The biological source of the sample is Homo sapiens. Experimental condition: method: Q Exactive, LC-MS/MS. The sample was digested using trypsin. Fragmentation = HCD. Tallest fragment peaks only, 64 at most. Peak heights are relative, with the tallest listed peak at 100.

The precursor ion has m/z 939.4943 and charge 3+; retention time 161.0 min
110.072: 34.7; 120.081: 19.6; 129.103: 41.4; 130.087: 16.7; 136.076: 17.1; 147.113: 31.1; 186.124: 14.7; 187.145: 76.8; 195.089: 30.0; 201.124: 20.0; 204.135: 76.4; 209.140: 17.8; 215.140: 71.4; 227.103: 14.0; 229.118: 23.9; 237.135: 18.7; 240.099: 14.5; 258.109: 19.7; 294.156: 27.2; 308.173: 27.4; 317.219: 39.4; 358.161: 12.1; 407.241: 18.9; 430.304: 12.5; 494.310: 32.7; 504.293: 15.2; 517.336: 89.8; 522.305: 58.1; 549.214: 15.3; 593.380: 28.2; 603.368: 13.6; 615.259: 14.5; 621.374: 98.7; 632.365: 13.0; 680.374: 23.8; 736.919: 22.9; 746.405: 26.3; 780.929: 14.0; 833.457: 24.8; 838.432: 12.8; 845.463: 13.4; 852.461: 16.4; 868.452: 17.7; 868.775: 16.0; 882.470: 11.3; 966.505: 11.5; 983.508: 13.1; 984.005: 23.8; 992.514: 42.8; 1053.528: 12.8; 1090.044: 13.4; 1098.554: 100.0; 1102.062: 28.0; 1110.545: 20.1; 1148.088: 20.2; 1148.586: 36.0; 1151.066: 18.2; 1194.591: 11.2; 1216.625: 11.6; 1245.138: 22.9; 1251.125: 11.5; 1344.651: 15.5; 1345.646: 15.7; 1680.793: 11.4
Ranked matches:
  TLIGHVPDQREIISFGSGYGGN(+0.98)SLLGK, 0.99
Chemical formula: C125H198N34O40 | Precursor mass error: +3.8 ppm | Matched intensity: 82% | Bonds covered: 17 of 26 | Order not fixed by the main ion series: T1-L2, P7-D8, Q9-I12, S14-F15, S17-Y19
Interpreted peaks:
y21++: 1098.554
b6: 621.374
y5: 517.336
a2: 187.145
y2: 204.135
b2: 215.140
b5: 522.305
y19++: 992.514
y1-H2O: 129.103
y3: 317.219
y22++ iso1: 1148.586
H immonium: 110.072
a5: 494.310
y1: 147.113
internal-GH: 195.089
a6: 593.380
y6-NH3++: 308.173
internal-GHV: 294.156
y8: 746.405
b8: 833.457
y19-NH3++: 984.005
b12++: 680.374
y24++: 1245.138
b13++: 736.919
y22++: 1148.088
y12: 1110.545
internal-IS: 201.124
F immonium: 120.081
internal-IGHV: 407.241
internal-HV: 237.135
internal-HV-CO: 209.140
Y immonium: 136.076
y1-NH3: 130.087
y14 iso1: 1345.646
y14: 1344.651
b5-H2O: 504.293
y2-H2O: 186.124
b6-H2O: 603.368
y21-NH3++: 1090.044
y19-H2O++: 983.508
y6: 632.365
y11: 1053.528
y4: 430.304
y23++: 1216.625